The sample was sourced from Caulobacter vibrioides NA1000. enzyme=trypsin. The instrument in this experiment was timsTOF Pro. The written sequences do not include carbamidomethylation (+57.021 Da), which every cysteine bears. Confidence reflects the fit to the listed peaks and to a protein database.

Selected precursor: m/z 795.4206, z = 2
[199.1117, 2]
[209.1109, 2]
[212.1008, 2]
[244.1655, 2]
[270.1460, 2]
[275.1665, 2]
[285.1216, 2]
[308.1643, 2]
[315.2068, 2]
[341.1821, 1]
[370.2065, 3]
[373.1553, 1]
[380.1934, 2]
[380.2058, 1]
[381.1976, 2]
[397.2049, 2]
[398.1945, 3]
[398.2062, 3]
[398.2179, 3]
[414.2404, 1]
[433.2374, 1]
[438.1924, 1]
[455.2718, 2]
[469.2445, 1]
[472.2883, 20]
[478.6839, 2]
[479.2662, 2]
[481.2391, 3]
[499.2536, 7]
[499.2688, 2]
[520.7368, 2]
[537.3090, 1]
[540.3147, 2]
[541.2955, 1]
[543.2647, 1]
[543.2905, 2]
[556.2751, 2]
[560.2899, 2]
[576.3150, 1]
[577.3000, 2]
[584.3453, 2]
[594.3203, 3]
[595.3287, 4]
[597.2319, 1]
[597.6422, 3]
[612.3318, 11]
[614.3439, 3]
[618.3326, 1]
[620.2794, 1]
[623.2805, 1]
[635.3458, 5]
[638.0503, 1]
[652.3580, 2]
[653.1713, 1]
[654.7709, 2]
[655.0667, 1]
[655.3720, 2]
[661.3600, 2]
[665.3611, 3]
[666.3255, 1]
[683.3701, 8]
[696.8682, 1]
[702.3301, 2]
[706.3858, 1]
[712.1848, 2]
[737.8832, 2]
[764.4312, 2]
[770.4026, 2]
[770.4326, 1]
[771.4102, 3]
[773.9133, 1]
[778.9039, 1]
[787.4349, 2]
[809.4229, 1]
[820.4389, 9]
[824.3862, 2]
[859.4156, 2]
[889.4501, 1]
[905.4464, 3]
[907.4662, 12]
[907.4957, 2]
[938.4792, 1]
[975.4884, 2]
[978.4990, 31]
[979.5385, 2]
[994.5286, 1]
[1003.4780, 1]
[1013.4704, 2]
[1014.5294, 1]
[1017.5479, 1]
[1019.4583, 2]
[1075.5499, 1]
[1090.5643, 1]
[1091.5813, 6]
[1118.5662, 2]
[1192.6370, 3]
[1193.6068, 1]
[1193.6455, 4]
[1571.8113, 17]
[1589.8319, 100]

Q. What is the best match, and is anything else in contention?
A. PTAQTIASGQYPLSR
Confidence in the match: 0.99

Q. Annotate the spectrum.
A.
y4 472.2883
y5 635.3458
y7 820.4389
y8 907.4662
y9 978.4990
y10 1091.5813
y11 1192.6370
b2 199.1117
b3 270.1460
b4 398.2062
b5 499.2536
b6 612.3318
b7 683.3701
b8 770.4026
b11 1118.5662
y5-NH3 618.3326
y8-H2O 889.4501
y14-H2O++ 737.8832
b4-H2O 380.1934
b5-H2O 481.2391
b6-H2O 594.3203
b7-H2O 665.3611
b9-H2O 809.4229
a6 584.3453
precursor 1589.8319
y11 isotope 1193.6455

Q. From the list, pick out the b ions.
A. b2, b3, b4, b5, b6, b7, b8 and b11.

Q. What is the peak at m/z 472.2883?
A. That peak, m/z 472.2883, is y4: the last 4 residues (PLSR), charge 1+.

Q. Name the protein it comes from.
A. Phosphate-binding protein (CCNA_01583, A0A0H3C9T4), residues 265 to 279.

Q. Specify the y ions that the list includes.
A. y4, y5, y7, y8, y9, y10 and y11.